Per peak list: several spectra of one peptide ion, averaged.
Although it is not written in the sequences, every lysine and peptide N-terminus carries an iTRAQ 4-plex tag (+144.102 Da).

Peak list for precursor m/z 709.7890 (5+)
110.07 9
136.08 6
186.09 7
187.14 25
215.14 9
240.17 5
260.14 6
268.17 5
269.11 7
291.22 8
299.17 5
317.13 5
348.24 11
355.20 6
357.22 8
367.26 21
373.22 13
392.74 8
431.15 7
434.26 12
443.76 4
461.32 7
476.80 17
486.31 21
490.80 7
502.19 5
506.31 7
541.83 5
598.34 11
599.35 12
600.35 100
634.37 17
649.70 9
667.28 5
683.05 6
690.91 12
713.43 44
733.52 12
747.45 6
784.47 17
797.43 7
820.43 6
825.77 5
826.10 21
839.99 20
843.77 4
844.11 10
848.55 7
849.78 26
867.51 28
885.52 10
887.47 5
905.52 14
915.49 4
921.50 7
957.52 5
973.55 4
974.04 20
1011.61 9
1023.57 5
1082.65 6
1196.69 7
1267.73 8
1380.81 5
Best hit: DILNIATIASNNDVHMGQIIANAYDKLGK
Posterior probability: 0.99
Monoisotopic mass: 3543.9085 Da
Share of listed intensity explained: 79%
Residues the ladder does not order: S10-D13, G17-Q18
Explained peaks:
110.07 9 imm(H)
136.08 6 imm(Y)
186.09 7 internal GQ
187.14 25 internal TI-CO
215.14 9 internal TI
240.17 5 unassigned
260.14 6 b1
268.17 5 unassigned
269.11 7 internal HM
291.22 8 y1
299.17 5 internal NIA
317.13 5 internal MGQ
348.24 11 y2
355.20 6 unassigned
357.22 8 internal ATIA
367.26 21 y4++
373.22 13 b2
392.74 8 unassigned
431.15 7 internal SNND
434.26 12 unassigned
443.76 4 unassigned
461.32 7 y3
476.80 17 unassigned
486.31 21 b3
490.80 7 unassigned
502.19 5 unassigned
506.31 7 y6++
541.83 5 y7++
598.34 11 unassigned
599.35 12 unassigned
600.35 100 b4
634.37 17 y9++
649.70 9 y15+++
667.28 5 unassigned
683.05 6 unassigned
690.91 12 y10++
713.43 44 b5
733.52 12 y4
747.45 6 y11++
784.47 17 b6
797.43 7 unassigned
820.43 6 unassigned
825.77 5 unassigned
826.10 21 y20+++
839.99 20 y13++
843.77 4 unassigned
844.11 10 unassigned
848.55 7 y5
849.78 26 y21+++
867.51 28 b7-H2O
885.52 10 b7
887.47 5 y22+++
905.52 14 y14++
915.49 4 unassigned
921.50 7 unassigned
957.52 5 unassigned
973.55 4 unassigned
974.04 20 y15++
1011.61 9 y6
1023.57 5 y16++
1082.65 6 y7
1196.69 7 y8
1267.73 8 y9
1380.81 5 y10

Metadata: The sample was prepared from Plasmodium falciparum. The technique used to fragment the peptides was HCD.